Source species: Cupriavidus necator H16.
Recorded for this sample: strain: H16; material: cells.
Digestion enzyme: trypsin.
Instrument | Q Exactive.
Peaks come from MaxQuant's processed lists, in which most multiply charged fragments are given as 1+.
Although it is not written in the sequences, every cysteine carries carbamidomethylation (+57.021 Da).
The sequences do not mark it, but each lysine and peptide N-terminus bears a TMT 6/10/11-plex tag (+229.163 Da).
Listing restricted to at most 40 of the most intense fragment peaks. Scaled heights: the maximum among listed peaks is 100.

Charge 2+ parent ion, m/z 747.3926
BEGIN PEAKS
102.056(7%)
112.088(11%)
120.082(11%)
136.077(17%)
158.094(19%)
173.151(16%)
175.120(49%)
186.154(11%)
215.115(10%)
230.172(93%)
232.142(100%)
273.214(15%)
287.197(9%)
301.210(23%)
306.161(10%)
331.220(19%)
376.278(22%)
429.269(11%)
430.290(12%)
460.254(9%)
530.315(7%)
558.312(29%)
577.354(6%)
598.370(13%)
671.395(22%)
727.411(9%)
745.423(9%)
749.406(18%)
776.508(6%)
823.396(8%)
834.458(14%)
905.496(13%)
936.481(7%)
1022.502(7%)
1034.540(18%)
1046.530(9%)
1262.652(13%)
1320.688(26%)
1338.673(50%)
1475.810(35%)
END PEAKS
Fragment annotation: 175.120: y1, 232.142: y2, 460.254: y4, 823.396: y7, 936.481: y8, 301.210: b1, 429.269: b2, 558.312: b3, 671.395: b4, 834.458: b5, 905.496: b6, 1034.540: b7, 1262.652: b9, 158.094: y1-NH3, 215.115: y2-NH3, 273.214: a1, 530.315: a3, 102.056: immonium E, 112.088: immonium R-NH3, 136.077: immonium Y, 230.172: cleaved tag
Assignment: AQEIYAELDGR (almost certain)
PTMs: only the fixed ones
Share of listed intensity explained: 62%
Protein's organism: Cupriavidus necator
Observed mass: 1492.771 Da
Stretches of unproven order: L8-D9